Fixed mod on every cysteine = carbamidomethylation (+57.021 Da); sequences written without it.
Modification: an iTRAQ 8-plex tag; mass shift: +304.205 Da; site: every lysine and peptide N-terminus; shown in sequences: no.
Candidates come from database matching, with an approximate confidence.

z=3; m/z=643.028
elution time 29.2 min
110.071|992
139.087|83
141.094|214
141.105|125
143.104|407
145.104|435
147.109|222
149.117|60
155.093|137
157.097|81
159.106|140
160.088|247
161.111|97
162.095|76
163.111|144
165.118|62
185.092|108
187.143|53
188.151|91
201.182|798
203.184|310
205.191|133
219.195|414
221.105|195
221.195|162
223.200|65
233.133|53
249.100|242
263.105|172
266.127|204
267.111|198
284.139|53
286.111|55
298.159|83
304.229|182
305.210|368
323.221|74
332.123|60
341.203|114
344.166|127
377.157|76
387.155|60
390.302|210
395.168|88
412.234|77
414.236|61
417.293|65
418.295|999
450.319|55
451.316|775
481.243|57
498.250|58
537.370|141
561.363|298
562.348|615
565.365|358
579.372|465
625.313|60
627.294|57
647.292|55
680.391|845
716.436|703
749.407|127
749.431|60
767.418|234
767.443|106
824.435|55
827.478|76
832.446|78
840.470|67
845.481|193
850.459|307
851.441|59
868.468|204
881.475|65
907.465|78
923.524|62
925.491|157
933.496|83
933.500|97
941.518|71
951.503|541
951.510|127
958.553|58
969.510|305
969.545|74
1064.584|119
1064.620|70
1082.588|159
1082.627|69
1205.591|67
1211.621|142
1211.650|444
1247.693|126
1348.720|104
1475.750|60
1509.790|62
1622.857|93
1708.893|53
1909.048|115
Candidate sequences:
1. LFDSTTLEHQK | 99%
Modified residues: only the fixed ones
Elemental formula: C72[13C]14H139N21[15N]2O26
Theoretical neutral mass: 1926.0672 Da
Explained intensity: 52%
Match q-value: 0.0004
Protein: Eukaryotic translation initiation factor 3 subunit I (Eif3i, Q9QZD9)
Residues: 214-224
Stretches of unproven order: none
Fragment assignments: 451.316 is y1, 579.372 is y2, 716.436 is y3, 845.481 is y4, 958.553 is y5, 1247.693 is y8, 1509.790 is y10, 418.295 is b1, 565.365 is b2, 680.391 is b3, 767.418 is b4, 868.468 is b5, 969.510 is b6, 1082.588 is b7, 1211.650 is b8, 1348.720 is b9, 561.363 is y2-18, 562.348 is y2-17, 827.478 is y4-18, 414.236 is y4-18^2, 941.518 is y5-17, 749.407 is b4-18, 850.459 is b5-18, 951.510 is b6-18, 1064.584 is b7-18, 390.302 is a1, 537.370 is a2, 840.470 is a5, 377.157 is internal EHQ-18, 395.168 is internal EHQ, 481.243 is internal TLEH, 110.071 is H immonium, 305.210 is tag ion

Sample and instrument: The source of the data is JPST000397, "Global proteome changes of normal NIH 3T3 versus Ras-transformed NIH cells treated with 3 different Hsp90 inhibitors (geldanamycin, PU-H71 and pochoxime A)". The sample derives from Mus musculus. Experimental condition: material: cultured fibroblast cells; time: 24 h treatment; medium: DMEM with 10% fetal bovine serum; mixed in run: normal NIH-3T3 and Ras-transformed NIH-3T3 cells treated with vehicle (DMSO), geldanamycin, PU-H71 or pochoxime A. Protease for the digest: trypsin. Acquisition instrument: TripleTOF 5600.